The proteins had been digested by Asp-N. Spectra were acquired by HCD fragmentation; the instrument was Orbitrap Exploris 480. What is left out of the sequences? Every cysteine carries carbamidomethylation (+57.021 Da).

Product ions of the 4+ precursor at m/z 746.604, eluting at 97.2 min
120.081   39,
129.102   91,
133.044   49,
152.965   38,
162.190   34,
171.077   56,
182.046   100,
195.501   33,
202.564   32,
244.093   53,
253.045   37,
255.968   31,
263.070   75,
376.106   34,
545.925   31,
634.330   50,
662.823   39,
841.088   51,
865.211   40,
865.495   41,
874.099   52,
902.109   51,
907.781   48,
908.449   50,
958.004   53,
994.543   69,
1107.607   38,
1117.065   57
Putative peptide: DM(ox)TTGTESETKAFMAVCIETAKRYNL (0.90)
Intensity explained: 37% | Bonds covered: 7 of 25 | Order taken from the database: D1-M2, T4-T10, K11-V16, T20-L26
Labelled peaks:
120.081  immonium F
133.044  immonium C(cam)
263.070  b2
634.330  y10^2
865.495  y7
874.099  y23^3
907.781  y24^3
958.004  y16^2
994.543  y8
1107.607  y9